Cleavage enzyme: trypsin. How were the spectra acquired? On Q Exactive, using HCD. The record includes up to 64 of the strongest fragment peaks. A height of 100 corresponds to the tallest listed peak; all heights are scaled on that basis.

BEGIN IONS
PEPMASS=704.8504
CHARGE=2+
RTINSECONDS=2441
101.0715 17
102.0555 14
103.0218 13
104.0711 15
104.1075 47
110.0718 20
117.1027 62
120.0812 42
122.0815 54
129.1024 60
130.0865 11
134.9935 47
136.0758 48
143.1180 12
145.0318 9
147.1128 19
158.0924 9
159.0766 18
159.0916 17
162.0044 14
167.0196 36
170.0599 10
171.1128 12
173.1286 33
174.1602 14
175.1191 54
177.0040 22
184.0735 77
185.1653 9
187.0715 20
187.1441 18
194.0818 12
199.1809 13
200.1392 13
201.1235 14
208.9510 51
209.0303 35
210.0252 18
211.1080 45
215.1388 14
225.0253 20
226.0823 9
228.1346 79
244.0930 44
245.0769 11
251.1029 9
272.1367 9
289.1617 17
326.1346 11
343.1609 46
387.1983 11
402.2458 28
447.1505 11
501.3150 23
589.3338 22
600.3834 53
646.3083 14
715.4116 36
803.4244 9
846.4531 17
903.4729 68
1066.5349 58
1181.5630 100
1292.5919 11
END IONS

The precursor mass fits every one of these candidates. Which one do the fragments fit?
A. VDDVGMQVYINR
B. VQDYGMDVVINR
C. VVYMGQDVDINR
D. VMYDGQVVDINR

VQDYGMDVVINR, candidate B. Tally of matched b and y ions: 3 for A, 12 for B, 3 for C and 4 for D.

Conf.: 0.99
Identified fragments: 175.1191 -> y1+; 289.1617 -> y2+; 402.2458 -> y3+; 501.3150 -> y4+; 600.3834 -> y5+; 715.4116 -> y6+; 846.4531 -> y7+; 903.4729 -> y8+; 1066.5349 -> y9+; 1181.5630 -> y10+; 228.1346 -> b2+; 343.1609 -> b3+; 158.0924 -> y1-NH3+; 272.1367 -> y2-NH3+; 1292.5919 -> y11-NH3+; 646.3083 -> y11-H2O++; 211.1080 -> b2-NH3+; 326.1346 -> b3-NH3+; 200.1392 -> a2+; 244.0930 -> int(QD); 101.0715 -> immonium Q; 136.0758 -> immonium Y